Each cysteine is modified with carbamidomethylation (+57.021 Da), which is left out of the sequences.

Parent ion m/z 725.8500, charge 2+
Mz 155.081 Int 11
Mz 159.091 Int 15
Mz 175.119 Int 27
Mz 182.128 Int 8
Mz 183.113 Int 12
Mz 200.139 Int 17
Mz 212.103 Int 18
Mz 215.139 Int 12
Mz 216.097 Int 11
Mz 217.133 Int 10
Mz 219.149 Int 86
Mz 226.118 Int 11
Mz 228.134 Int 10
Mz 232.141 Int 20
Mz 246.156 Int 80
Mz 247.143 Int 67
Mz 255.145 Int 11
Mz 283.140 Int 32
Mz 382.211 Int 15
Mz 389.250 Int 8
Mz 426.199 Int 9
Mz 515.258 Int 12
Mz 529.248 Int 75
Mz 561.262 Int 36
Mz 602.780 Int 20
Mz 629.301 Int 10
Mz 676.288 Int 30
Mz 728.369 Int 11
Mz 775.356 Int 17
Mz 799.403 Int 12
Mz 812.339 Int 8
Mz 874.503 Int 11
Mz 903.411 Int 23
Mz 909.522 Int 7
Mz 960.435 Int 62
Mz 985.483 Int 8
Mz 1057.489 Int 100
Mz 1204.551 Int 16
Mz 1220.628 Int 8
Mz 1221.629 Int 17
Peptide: FVFPGGAVDAEDAR, probability 99%
Modified residues: none | Molecular formula: C65H95N17O21 | Calculated monoisotopic mass: 1449.6888 Da | Precursor mass error: -2.3 ppm | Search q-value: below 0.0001 | Protein's organism: Ruegeria pomeroyi | Observed mass: 1449.685 Da
Matched peaks: internal PG = 155.081; y1+ = 175.119; internal PGG = 212.103; a2+ = 219.149; internal GAV = 228.134; y2+ = 246.156; b2+ = 247.143; internal PGGA = 283.140; internal PGGAV = 382.211; y11++ = 529.248; y5+ = 561.262; y12++ = 602.780; y6+ = 676.288; y7+ = 775.356; y9+ = 903.411; y10+ = 960.435; y11+ = 1057.489; y12+ = 1204.551

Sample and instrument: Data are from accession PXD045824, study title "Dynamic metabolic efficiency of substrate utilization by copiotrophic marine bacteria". Species in the dataset: Alteromonas macleodii and Ruegeria pomeroyi DSS-3. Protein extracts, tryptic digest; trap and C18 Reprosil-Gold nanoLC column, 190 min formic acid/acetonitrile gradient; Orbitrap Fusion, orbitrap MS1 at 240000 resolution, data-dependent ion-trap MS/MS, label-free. Recorded for this sample: strain: DSS-3; material: cells; medium: acetate. The protease used was trypsin. Note that the instrument was Orbitrap Fusion.